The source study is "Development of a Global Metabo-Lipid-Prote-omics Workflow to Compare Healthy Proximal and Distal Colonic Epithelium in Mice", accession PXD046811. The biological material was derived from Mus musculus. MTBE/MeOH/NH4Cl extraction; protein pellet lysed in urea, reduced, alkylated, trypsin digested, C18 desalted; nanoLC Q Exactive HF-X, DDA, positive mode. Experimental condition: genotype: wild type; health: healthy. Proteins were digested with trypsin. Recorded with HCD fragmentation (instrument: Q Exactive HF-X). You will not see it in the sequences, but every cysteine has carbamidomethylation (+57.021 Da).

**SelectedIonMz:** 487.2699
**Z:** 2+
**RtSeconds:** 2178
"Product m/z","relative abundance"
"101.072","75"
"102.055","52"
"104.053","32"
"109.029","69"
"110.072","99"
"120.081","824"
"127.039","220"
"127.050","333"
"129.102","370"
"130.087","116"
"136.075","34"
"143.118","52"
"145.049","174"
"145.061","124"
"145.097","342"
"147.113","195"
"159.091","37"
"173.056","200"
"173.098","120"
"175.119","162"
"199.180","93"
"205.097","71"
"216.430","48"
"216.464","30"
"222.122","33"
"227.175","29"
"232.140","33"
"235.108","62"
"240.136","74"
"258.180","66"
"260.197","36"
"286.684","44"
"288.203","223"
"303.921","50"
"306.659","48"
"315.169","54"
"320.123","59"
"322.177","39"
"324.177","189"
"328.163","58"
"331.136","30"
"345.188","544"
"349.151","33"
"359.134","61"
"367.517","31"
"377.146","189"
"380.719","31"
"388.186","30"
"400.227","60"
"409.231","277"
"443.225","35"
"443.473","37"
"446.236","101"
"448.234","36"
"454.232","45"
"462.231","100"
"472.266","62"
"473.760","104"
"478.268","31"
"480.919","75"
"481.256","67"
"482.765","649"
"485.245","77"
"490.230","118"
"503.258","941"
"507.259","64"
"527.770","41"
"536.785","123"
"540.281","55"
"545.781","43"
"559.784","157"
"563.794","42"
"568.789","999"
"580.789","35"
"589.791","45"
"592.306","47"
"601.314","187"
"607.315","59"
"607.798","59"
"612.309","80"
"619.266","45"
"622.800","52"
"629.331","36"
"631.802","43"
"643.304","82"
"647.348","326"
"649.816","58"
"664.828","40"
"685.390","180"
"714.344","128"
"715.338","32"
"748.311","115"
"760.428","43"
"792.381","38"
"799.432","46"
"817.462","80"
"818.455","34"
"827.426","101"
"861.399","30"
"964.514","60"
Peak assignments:
102.055 a1
129.102 y1-18
130.087 y1-17
147.113 y1
260.197 y2
478.268 precursor-18^2
643.304 b5
714.344 b6
799.432 a7
827.426 b7
Top candidate: ERDIEALK
Estimated probability: 60%
Other possibilities: none of these (40%)
Precursor neutral mass: 972.525 Da